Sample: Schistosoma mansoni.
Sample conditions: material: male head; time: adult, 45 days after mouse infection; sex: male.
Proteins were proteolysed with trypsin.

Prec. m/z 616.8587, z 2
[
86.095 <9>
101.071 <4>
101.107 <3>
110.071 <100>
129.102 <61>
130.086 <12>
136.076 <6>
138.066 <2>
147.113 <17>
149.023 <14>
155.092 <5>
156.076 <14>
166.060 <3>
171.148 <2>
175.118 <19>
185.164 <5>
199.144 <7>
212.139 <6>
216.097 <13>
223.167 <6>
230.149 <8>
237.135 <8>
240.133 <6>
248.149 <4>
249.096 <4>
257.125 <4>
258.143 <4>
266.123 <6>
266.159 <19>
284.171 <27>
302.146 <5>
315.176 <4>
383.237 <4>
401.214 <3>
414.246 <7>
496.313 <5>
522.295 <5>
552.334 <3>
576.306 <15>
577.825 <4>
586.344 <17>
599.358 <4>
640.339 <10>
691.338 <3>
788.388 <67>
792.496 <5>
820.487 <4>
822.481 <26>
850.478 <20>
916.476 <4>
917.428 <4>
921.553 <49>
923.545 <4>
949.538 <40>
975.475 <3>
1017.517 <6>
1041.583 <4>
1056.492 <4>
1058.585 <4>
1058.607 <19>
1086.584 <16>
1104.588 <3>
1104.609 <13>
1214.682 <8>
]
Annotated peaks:
110.071,imm(H)
129.102,y1-18
921.553,a8
949.538,b8
284.171,y2
822.481,a7
850.478,b7
1058.607,a9
266.159,y2-18
147.113,y1
1086.584,b9
130.086,y1-17
640.339,b5
86.095,imm(L/I)
230.149,a2
414.246,b3
240.133,b2-18
383.237,y3
258.143,b2
101.107,imm(K)
552.334,y9^2
Call: EKRPEPIVHK
Est. probability: 99%
Explained intensity: 58%
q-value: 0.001
From protein: SH3_10 domain-containing protein (A0A5K4F489)
Taxon: Schistosoma mansoni
Precursor neutral mass: 1231.703 Da
Order taken from the database: P4-E5, P6-I7